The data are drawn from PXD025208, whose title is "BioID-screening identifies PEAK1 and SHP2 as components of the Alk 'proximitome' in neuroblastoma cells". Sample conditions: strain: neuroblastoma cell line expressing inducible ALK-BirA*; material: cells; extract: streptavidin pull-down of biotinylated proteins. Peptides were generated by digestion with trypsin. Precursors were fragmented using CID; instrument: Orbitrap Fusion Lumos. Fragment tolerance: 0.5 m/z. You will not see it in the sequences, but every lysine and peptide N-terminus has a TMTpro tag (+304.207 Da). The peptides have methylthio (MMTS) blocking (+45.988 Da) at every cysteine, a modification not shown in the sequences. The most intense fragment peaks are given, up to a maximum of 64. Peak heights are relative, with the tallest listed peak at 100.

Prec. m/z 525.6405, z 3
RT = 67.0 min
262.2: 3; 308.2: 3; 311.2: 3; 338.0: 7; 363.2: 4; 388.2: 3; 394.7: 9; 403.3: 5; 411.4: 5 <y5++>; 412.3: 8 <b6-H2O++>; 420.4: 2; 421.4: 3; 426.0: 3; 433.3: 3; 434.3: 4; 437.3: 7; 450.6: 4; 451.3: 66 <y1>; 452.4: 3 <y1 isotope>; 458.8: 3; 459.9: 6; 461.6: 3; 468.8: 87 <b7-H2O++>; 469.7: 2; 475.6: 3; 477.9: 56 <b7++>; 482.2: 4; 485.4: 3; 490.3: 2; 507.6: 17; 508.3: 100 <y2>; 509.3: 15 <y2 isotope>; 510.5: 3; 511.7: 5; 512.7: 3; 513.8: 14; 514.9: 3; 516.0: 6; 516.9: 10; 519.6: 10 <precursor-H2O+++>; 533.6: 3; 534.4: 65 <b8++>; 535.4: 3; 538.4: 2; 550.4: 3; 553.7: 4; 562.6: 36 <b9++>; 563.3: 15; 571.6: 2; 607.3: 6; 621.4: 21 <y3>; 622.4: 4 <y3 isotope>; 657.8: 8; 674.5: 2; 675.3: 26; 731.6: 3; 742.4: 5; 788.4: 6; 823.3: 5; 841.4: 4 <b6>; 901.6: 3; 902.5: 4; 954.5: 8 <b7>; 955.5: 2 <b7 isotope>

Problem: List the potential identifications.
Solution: SSGMSSLLGK
Assignment confidence: near certain, 99%

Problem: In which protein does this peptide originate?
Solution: Craniofacial development protein 1 (CFDP1, Q9UEE9), residues 221 to 230.